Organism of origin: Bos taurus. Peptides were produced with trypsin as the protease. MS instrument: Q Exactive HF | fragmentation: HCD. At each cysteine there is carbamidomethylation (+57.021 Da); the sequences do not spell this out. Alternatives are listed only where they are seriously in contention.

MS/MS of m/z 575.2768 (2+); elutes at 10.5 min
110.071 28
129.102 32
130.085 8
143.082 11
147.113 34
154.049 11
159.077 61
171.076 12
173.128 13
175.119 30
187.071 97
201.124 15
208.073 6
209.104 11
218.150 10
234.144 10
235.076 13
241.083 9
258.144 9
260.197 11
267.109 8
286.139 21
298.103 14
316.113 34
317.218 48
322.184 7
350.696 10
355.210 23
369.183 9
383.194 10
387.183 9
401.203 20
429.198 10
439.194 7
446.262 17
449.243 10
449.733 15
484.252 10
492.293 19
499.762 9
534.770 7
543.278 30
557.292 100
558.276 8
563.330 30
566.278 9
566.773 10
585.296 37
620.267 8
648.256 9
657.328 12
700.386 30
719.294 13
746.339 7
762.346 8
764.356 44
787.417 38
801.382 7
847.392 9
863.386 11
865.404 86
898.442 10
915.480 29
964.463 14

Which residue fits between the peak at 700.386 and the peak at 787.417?
The gap amounts to 87.031; the matching residue is serine (S) at residue mass 87.032.

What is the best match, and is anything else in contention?
SM(+15.99)QSHAAVFR
Conf.: 0.99

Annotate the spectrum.
110.071 immonium H | 171.076 b2-CH4SO | 175.119 y1 | 235.076 b2 | 322.184 y2 | 350.696 y6++ | 449.243 y8-H2O++ | 449.733 y8-NH3++ | 492.293 y4 | 543.278 precursor-CH4SO++ | 563.330 y5 | 566.278 precursor-H2O++ | 566.773 precursor-NH3++ | 700.386 y6 | 787.417 y7 | 898.442 y8-NH3 | 915.480 y8

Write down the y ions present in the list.
y1, y2, y4, y5, y6, y7 and y8.